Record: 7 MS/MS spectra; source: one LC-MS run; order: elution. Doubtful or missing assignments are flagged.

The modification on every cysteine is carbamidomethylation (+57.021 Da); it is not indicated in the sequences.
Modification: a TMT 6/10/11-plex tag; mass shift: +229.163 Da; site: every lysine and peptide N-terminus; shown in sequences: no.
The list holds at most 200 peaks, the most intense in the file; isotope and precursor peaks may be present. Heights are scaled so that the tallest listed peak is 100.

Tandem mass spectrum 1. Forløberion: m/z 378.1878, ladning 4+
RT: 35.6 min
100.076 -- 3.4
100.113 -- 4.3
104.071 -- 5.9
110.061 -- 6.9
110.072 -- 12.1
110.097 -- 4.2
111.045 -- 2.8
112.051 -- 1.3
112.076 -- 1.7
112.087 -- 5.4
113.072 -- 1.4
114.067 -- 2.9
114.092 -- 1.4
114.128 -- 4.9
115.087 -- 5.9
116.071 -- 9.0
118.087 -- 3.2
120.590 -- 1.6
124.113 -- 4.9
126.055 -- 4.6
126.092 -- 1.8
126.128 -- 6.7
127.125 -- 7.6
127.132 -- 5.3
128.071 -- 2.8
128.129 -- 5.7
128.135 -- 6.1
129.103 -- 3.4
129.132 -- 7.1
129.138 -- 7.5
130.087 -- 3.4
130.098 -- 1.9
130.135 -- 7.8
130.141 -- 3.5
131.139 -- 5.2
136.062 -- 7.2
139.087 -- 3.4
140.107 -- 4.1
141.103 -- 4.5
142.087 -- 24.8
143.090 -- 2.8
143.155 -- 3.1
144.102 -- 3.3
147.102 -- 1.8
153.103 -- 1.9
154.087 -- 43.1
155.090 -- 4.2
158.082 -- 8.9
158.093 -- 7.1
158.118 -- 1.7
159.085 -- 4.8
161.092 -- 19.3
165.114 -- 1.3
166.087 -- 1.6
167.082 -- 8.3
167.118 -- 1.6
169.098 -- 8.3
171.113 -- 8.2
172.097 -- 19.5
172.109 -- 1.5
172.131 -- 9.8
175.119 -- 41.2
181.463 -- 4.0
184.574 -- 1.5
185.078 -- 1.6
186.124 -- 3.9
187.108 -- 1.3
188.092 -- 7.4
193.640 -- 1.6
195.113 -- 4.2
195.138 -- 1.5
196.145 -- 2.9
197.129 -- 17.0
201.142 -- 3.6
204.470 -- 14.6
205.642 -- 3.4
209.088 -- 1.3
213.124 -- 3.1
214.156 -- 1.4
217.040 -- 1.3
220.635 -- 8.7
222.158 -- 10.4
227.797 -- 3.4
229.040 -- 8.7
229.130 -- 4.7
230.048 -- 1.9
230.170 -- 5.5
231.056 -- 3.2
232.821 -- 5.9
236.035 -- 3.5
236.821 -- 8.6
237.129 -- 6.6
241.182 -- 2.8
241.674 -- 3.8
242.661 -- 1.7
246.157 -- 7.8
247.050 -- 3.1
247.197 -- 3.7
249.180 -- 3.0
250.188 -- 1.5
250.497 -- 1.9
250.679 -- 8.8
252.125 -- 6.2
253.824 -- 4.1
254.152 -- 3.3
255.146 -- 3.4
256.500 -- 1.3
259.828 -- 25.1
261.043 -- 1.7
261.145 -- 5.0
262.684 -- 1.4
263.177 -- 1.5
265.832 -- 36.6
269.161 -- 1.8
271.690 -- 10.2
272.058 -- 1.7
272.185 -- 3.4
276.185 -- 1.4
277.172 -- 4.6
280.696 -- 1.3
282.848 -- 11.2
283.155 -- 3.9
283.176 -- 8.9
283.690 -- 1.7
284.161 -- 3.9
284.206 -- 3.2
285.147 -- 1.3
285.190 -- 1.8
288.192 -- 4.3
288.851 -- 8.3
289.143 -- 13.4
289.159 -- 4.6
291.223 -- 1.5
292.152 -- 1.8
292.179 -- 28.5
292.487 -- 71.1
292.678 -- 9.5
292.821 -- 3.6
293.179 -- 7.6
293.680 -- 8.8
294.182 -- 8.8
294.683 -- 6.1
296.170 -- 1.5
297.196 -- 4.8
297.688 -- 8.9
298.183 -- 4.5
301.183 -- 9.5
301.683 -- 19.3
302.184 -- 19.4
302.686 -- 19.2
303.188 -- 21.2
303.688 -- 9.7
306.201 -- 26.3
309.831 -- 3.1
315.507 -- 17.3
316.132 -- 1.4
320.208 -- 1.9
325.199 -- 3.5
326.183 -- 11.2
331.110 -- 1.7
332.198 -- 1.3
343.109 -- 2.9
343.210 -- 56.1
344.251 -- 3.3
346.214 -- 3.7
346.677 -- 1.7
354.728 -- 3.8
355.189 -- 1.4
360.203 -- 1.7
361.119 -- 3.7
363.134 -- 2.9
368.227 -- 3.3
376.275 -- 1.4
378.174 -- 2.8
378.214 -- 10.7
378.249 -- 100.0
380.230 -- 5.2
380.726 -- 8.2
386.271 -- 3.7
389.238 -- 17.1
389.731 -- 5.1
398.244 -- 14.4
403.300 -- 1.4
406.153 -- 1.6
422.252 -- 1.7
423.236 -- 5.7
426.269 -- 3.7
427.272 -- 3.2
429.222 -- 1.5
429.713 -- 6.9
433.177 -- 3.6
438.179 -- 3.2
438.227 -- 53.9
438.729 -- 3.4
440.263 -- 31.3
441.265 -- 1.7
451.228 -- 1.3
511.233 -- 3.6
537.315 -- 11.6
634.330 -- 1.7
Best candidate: RRS[+79.9663]PS[+79.9663]PPPAR [confident, 99%]
Monoisotopic mass: 1508.7217 Da
Intensity explained: 26%
Bonds covered: 8 of 9
Explained peaks: R-NH3 immonium (112.087); reporter ion (126.128); reporter ion (127.125); reporter ion (127.132); reporter ion (128.129); reporter ion (128.135); reporter ion (129.132); reporter ion (129.138); reporter ion (130.135); reporter ion (130.141); reporter ion (131.139); y1-NH3+ (158.093); y3++ (172.109); y1+ (175.119); b2+++ (181.463); b1++ (193.640); y4++ (220.635); y2-NH3+ (229.130); whole tag (230.170); b3+++ (237.129); y2+ (246.157); b2-H2O++ (262.684); b2-NH3++ (263.177); y5++ (269.161); b2++ (271.690); b3-H3PO4++ (306.201); y3-H2O+ (325.199); y3-NH3+ (326.183); y3+ (343.210); b3-NH3++ (346.677); b4-H3PO4++ (354.728); b3++ (355.189); b1+ (386.271); y4-H2O+ (422.252); y4-NH3+ (423.236); b5-H3PO4++ (438.227); b5-H3PO4++ 13C (438.729); y4+ (440.263); y4+ 13C (441.265); y5+ (537.315)

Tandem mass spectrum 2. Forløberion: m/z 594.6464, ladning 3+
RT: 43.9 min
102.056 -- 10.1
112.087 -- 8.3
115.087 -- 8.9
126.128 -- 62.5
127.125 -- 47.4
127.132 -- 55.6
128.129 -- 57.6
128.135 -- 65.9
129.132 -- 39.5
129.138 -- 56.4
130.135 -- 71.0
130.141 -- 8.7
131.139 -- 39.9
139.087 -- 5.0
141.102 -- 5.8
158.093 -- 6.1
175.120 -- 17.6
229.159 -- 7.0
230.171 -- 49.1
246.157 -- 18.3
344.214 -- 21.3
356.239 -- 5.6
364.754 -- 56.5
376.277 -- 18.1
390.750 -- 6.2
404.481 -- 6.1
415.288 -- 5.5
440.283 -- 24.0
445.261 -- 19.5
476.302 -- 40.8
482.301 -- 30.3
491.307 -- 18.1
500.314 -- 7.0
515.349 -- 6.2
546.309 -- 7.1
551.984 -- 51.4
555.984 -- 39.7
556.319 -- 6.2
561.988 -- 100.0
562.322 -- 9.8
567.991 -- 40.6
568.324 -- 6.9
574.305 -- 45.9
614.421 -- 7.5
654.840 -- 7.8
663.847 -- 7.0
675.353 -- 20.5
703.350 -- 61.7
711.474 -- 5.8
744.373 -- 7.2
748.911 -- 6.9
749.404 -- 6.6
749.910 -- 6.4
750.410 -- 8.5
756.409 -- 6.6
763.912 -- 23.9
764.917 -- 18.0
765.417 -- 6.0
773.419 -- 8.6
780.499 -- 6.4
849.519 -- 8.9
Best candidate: NTEEPSS[+79.9663]PVRK [likely, 80%] or NTEEPS[+79.9663]SPVRK [unlikely, 15%]
The site of the modification is ambiguous.
Explained peaks (first sequence): E immonium (102.056); R-NH3 immonium (112.087); reporter ion (126.128); reporter ion (127.125); reporter ion (127.132); reporter ion (128.129); reporter ion (128.135); reporter ion (129.132); reporter ion (129.138); reporter ion (130.135); reporter ion (130.141); reporter ion (131.139); whole tag (230.171); b1+ (344.214); y4-NH3++ (356.239); y4++ (364.754); y1+ (376.277); b2+ (445.261); y7-H3PO4++ (491.307); y2-NH3+ (515.349); a3+ (546.309); precursor-H3PO4+++ (561.988); precursor-H3PO4+++ 13C (562.322); b3+ (574.305); y3-NH3+ (614.421); b10-H3PO4++ (654.840); a4+ (675.353); b4+ (703.350); y4-NH3+ (711.474)

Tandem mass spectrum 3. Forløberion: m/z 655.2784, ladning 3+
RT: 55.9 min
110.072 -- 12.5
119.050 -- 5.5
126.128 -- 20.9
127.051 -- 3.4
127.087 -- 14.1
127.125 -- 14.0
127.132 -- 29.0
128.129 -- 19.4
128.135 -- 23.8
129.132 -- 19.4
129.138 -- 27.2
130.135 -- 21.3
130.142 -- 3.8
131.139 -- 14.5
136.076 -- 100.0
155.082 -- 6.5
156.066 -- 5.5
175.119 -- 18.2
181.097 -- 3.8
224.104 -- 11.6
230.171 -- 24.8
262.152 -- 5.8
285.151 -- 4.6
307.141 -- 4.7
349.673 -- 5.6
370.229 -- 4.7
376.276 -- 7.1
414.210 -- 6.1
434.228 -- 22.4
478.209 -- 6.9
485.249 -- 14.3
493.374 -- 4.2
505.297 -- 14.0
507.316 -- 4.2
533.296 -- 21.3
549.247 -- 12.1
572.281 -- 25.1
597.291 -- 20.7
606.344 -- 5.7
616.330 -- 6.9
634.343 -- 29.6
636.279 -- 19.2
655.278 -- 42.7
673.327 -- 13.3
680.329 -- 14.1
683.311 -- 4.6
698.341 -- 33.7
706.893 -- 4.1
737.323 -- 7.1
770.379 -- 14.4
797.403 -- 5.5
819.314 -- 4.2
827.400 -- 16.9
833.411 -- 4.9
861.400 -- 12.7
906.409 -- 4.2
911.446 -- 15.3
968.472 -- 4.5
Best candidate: M[+15.9949]GYTYNGPTSAM[+15.9949]S[+79.9663]SR [likely, 80%] or M[+15.9949]GYTYNGPTSAM[+15.9949]SS[+79.9663]R [unlikely, 15%]
The site of the modification is ambiguous.
Explained peaks (first sequence): reporter ion (126.128); int GP-CO (127.087); reporter ion (127.125); reporter ion (127.132); reporter ion (128.129); reporter ion (128.135); reporter ion (129.132); reporter ion (129.138); reporter ion (130.135); reporter ion (130.142); reporter ion (131.139); Y immonium (136.076); int GP (155.082); y1+ (175.119); whole tag (230.171); y2+ (262.152); b2-CH4SO+ (370.229); b2+ (434.228); y4-H3PO4+ (478.209); b3-CH4SO+ (533.296); y5-H3PO4+ (549.247); b3+ (597.291); b4-CH4SO+ (634.343); y6-H3PO4+ (636.279); precursor+++ (655.278); b4-H2O+ (680.329); b4+ (698.341); y7-H3PO4+ (737.323); b5-CH4SO+ (797.403); a5+ (833.411); b5+ (861.400); b6-CH4SO+ (911.446); b7-CH4SO+ (968.472)

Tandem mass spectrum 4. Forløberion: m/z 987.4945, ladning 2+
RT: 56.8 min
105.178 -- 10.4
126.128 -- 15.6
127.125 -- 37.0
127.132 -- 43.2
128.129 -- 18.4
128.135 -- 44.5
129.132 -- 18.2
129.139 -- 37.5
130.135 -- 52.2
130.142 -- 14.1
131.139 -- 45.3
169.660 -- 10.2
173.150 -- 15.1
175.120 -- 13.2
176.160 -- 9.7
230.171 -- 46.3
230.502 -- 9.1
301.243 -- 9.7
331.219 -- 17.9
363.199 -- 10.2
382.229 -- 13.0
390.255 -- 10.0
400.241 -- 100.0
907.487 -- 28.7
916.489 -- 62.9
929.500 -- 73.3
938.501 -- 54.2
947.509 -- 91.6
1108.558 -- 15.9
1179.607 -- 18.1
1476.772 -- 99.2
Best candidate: TS[+79.9663]PTVATQTGASVTSTR [probable, 90%]
Monoisotopic mass: 1972.9670 Da
Intensity explained: 67%
Bonds covered: 6 of 16
Explained peaks: reporter ion (126.128); reporter ion (127.125); reporter ion (127.132); reporter ion (128.129); reporter ion (128.135); reporter ion (129.132); reporter ion (129.139); reporter ion (130.135); reporter ion (130.142); reporter ion (131.139); y1+ (175.120); whole tag (230.171); b1+ (331.219); y3+ (363.199); b2-H3PO4+ (400.241); precursor-H3PO4++ (938.501); y11+ (1108.558); y12+ (1179.607); y15+ (1476.772)

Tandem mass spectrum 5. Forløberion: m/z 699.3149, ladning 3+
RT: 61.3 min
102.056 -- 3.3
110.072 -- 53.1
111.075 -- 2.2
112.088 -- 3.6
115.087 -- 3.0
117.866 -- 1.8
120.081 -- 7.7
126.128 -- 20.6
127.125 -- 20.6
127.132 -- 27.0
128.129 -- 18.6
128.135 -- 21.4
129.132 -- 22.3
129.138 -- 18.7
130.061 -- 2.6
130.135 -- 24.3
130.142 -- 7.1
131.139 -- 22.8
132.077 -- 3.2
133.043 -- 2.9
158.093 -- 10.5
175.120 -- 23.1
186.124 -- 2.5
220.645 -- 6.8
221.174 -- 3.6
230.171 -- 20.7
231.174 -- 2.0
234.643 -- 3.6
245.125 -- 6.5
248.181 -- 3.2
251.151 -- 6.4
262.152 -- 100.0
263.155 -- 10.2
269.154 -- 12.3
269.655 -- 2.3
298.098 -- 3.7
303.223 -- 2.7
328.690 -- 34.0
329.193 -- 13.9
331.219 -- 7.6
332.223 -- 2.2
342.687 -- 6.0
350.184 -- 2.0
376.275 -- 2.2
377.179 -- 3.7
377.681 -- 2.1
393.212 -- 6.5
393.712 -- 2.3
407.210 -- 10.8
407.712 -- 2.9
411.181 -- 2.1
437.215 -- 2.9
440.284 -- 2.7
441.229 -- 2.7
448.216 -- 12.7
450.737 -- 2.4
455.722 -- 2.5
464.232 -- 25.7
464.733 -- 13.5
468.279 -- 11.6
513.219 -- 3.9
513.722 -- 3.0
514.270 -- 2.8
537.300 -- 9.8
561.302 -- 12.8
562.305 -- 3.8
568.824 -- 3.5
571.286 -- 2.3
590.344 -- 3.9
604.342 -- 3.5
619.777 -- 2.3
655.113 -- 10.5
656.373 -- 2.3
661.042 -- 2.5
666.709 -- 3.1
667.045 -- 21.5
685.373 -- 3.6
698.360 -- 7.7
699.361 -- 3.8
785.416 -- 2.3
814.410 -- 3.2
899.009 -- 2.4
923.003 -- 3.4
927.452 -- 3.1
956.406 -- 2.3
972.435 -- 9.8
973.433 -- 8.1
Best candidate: THS[+79.9663]FENVNCHLADSR [confident, 99%]
Monoisotopic mass: 2094.9145 Da
Intensity explained: 78%
Bonds covered: 10 of 14
Explained peaks: E immonium (102.056); H immonium (110.072); H immonium 13C (111.075); R-NH3 immonium (112.088); F immonium (120.081); reporter ion (126.128); reporter ion (127.125); reporter ion (127.132); reporter ion (128.129); reporter ion (128.135); reporter ion (129.132); reporter ion (129.138); reporter ion (130.135); reporter ion (130.142); reporter ion (131.139); C(cam) immonium (133.043); y1-NH3+ (158.093); y1+ (175.120); whole tag (230.171); whole tag 13C (231.174); b2++ (234.643); y2-NH3+ (245.125); int HL (251.151); y2+ (262.152); y2+ 13C (263.155); b3-H3PO4++ (269.154); b3-H3PO4++ 13C (269.655); int CH (298.098); a1+ (303.223); b1+ (331.219); b1+ 13C (332.223); b4-H3PO4++ (342.687); y3+ (377.179); b5-H3PO4++ (407.210); b5-H3PO4++ 13C (407.712); int CHL (411.181); int HLAD (437.215); a2+ (440.284); y4+ (448.216); b6-H3PO4++ (464.232); b6-H3PO4++ 13C (464.733); b2+ (468.279); b6++ (513.219); b6++ 13C (513.722); b3-H3PO4+ (537.300); y5+ (561.302); y5+ 13C (562.305); b8++ (619.777); b6-H3PO4+ (927.452); y8+ (972.435); y8+ 13C (973.433)

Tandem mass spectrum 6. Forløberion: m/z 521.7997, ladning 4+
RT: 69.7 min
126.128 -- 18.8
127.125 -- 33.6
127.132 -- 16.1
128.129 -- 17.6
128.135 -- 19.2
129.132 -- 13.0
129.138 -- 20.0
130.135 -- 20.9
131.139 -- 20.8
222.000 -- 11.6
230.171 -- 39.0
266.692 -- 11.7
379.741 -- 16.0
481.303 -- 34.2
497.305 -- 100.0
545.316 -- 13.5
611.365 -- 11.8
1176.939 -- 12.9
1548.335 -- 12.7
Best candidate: VTDGISKS[+79.9663]PEKR [likely, 70%] or VTDGIS[+79.9663]KSPEKR [unlikely, 20%]
The site of the modification is ambiguous.
Explained peaks (first sequence): reporter ion (126.128); reporter ion (127.125); reporter ion (127.132); reporter ion (128.129); reporter ion (128.135); reporter ion (129.132); reporter ion (129.138); reporter ion (130.135); reporter ion (131.139); whole tag (230.171); y2++ (266.692); y4++ (379.741); precursor-H3PO4++++ (497.305); b3+ (545.316)

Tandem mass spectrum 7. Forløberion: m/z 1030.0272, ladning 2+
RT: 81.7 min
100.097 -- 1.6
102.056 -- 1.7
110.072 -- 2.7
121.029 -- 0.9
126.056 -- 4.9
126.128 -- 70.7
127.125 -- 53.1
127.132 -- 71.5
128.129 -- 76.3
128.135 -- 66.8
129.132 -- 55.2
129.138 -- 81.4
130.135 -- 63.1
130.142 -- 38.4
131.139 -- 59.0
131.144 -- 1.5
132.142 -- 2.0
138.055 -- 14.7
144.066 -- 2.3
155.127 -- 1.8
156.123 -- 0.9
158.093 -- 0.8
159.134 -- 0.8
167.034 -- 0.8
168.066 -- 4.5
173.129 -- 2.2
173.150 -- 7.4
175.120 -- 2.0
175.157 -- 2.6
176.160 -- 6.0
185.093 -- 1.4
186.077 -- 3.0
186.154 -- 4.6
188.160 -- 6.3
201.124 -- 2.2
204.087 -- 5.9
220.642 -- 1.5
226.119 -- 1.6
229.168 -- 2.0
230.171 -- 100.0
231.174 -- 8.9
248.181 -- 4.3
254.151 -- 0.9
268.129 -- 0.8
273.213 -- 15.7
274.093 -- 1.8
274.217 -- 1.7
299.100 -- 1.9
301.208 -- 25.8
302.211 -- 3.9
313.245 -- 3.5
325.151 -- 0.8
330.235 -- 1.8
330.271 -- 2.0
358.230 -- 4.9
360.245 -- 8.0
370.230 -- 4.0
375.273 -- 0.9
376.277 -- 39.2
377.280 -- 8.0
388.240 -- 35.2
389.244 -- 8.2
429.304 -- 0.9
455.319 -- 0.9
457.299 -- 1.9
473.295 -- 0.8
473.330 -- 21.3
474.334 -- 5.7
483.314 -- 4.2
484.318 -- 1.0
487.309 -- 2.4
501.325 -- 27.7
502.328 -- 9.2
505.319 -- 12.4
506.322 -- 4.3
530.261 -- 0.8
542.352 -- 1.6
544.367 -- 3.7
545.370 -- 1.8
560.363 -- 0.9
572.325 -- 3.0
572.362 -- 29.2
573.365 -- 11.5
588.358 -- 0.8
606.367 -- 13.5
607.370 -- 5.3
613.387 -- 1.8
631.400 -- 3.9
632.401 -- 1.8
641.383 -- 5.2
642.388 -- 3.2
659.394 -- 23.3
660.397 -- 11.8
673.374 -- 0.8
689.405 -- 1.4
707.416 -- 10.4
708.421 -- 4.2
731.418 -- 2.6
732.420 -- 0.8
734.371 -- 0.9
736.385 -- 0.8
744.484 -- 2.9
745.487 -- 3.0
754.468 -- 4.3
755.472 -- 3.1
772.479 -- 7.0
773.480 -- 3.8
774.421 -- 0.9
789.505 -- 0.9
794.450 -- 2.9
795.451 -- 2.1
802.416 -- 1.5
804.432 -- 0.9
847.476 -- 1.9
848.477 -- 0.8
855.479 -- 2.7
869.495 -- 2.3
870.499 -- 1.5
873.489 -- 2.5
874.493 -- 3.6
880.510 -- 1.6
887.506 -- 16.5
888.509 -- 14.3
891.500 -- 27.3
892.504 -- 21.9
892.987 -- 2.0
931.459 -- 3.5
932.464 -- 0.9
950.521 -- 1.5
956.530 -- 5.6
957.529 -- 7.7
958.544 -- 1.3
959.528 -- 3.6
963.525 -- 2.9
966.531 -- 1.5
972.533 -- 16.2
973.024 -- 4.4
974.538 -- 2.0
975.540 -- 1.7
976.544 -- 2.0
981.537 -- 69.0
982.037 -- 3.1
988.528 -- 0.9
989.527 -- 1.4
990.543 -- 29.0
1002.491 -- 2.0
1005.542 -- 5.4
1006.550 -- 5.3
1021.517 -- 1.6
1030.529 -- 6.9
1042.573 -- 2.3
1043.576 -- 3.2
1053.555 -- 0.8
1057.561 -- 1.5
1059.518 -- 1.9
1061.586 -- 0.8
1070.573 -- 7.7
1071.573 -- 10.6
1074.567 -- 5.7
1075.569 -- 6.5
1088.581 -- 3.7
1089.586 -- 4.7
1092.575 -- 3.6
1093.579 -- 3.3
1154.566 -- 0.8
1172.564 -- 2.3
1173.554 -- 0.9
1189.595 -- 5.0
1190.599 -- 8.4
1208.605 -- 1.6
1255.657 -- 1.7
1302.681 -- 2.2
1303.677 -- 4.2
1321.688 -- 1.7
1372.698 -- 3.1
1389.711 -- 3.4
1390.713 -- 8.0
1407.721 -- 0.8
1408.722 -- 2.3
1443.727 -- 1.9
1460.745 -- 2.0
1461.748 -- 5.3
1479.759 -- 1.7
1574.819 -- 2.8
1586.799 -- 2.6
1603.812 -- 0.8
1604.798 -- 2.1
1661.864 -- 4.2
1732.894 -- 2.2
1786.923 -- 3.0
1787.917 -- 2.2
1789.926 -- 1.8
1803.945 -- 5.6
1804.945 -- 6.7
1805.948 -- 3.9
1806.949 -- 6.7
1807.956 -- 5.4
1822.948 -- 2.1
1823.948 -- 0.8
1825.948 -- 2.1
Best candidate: ASLASLDS[+79.9663]NPSTTEK [confident, 99%]
Monoisotopic mass: 2058.0288 Da
Intensity explained: 75%
Bonds covered: 14 of 14
Explained peaks: E immonium (102.056); reporter ion (126.128); reporter ion (127.125); reporter ion (127.132); reporter ion (128.129); reporter ion (128.135); reporter ion (129.132); reporter ion (129.138); reporter ion (130.135); reporter ion (130.142); reporter ion (131.139); reporter ion (131.144); reporter ion 13C (132.142); int SL-CO (173.129); int PS (185.093); int SL (201.124); whole tag (230.171); whole tag 13C (231.174); a1+ (273.213); a1+ 13C (274.217); b1+ (301.208); b1+ 13C (302.211); a2+ (360.245); b2-H2O+ (370.230); y1+ (376.277); y1+ 13C (377.280); b2+ (388.240); b2+ 13C (389.244); a3+ (473.330); a3+ 13C (474.334); b3-H2O+ (483.314); b3-H2O+ 13C (484.318); y2-H2O+ (487.309); b3+ (501.325); b3+ 13C (502.328); y2+ (505.319); y2+ 13C (506.322); a4+ (544.367); a4+ 13C (545.370); b4+ (572.362); b4+ 13C (573.365); y3-H2O+ (588.358); y3+ (606.367); y3+ 13C (607.370); a5+ (631.400); a5+ 13C (632.401); b5-H2O+ (641.383); b5-H2O+ 13C (642.388); b5+ (659.394); b5+ 13C (660.397); y4-H2O+ (689.405); y4+ (707.416); y4+ 13C (708.421); a6+ (744.484); b6-H2O+ (754.468); b6-H2O+ 13C (755.472); b6+ (772.479); b6+ 13C (773.480); y5+ (794.450); y5+ 13C (795.451); b7-H2O+ (869.495); b7-H2O+ 13C (870.499); y6-H2O+ (873.489); b7+ (887.506); b7+ 13C (888.509); y6+ (891.500); y6+ 13C (892.504); b8-H3PO4+ (956.530); y7+ (1005.542); y7+ 13C (1006.550); precursor-NH3++ (1021.517); b9-H3PO4+ (1070.573); y8-H3PO4+ (1074.567); y8-H3PO4+ 13C (1075.569); y9-H3PO4+ (1189.595); y10-H3PO4+ (1302.681); y11-H3PO4+ (1389.711); y12-H3PO4+ (1460.745)

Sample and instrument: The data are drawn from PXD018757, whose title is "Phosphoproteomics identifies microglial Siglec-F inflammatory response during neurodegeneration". Sampled organism(s): Mus musculus. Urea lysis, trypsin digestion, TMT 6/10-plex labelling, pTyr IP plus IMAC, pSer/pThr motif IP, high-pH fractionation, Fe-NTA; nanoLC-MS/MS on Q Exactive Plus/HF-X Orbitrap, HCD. Sample conditions: method: TMT labelled, phosphopeptide enrichment, LC-MS/MS. The sample was digested using trypsin. Which fragmentation method? HCD.